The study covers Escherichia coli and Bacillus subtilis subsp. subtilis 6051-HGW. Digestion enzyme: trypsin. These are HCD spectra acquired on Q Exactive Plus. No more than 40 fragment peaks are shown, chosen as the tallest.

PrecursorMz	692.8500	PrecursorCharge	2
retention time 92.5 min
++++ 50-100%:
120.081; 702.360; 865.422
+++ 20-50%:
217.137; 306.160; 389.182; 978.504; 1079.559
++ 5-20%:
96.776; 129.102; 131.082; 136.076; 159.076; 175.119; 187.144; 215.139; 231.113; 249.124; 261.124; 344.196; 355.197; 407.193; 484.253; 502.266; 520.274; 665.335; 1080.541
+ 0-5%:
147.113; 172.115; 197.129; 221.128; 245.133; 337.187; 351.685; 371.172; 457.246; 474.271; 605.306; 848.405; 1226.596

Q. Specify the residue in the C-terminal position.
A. That is arginine (R).

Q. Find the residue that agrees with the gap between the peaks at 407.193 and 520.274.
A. The peaks are 113.081 apart, matching leucine or isoleucine (L/I) with residue mass 113.084.

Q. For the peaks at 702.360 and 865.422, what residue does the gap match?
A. They sit 163.062 apart, and that matches tyrosine (Y) (residue mass 163.063).

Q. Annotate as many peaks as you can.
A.
120.081  immonium F
131.082  a2
136.076  immonium Y
159.076  b2
175.119  y1
187.144  int(TL-CO)
197.129  int(TL-H2O)
215.139  int(TL)
221.128  int(FT-CO)
231.113  int(FT-H2O)
249.124  int(FT)
261.124  int(YP)
306.160  y2
351.685  y6²⁺
389.182  b4-H2O
407.193  b4
502.266  b5-H2O
520.274  b5
605.306  y5
665.335  b6-H2O
702.360  y6
848.405  y7-NH3
865.422  y7
978.504  y8

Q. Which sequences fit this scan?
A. SAFTLYPAIDMR
ID confidence: high, 99%
Could also be: none in contention